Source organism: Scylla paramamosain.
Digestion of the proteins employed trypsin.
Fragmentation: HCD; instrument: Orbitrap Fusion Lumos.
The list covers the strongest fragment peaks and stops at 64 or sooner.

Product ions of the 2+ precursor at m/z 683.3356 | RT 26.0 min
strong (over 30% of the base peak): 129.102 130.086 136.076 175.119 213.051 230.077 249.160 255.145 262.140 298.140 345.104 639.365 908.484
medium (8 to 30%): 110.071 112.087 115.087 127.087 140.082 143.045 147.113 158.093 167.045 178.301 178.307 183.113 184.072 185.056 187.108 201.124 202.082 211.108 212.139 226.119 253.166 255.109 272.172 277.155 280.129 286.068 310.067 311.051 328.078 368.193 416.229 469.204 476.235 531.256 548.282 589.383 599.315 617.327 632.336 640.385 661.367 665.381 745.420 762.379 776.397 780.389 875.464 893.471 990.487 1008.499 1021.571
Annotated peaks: b2 (230.077), Y immonium (136.076), b3 (345.104), y1-H2O (129.102), y7 (908.484), y1-NH3 (130.086), b2-NH3 (213.051), y2 (262.140), y1 (147.113), b3-NH3 (328.078), a2 (202.082), int(YLRD) (548.282), R-NH3 immonium (112.087), y6 (745.420), y8 (1021.571), y4 (476.235), y5 (632.336)
Likeliest peptide: NDDIYLRDVDK (confidence 0.99)
Mods: none
Formula: C58H92N16O22
Calculated monoisotopic mass: 1364.6572 Da
Precursor error: -0.4 ppm
Bonds covered: 8 of 10
Protein match: Cryptocyanin (O3P69_003807, A0AAW0UFM7)
Precursor neutral mass: 1364.657 Da